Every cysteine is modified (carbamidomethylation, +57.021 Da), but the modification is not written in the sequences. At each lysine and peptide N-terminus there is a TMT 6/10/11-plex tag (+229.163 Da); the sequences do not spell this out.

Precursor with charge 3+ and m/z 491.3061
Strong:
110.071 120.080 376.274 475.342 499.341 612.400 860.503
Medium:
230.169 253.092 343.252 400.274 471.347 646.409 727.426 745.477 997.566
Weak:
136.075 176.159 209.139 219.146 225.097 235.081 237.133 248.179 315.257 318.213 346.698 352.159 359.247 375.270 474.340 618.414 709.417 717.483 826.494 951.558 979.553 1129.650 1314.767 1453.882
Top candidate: IGVFVDHVK, probability 99%
PTMs: only the fixed ones
Monoisotopic mass: 1470.8964 Da
Precursor neutral mass: 1470.896 Da
Residues whose order the peaks leave open: none
Assignments:
376.274 → y1
475.342 → y2
612.400 → y3
727.426 → y4
826.494 → y5
1129.650 → y8
343.252 → b1
400.274 → b2
499.341 → b3
646.409 → b4
745.477 → b5
860.503 → b6
997.566 → b7
359.247 → y1-NH3
709.417 → y4-H2O
979.553 → b7-H2O
315.257 → a1
471.347 → a3
618.414 → a4
717.483 → a5
209.139 → HV-CO internal
225.097 → DH-CO internal
237.133 → HV internal
253.092 → DH internal
352.159 → VDH internal
110.071 → H immonium
120.080 → F immonium
230.169 → intact tag

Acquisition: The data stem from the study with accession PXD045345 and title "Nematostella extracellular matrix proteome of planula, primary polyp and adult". The sample was sourced from Nematostella vectensis. The sample: material: decellularized mesoglea (extracellular matrix). Peptides were produced with trypsin as the protease. The instrument used was Q Exactive.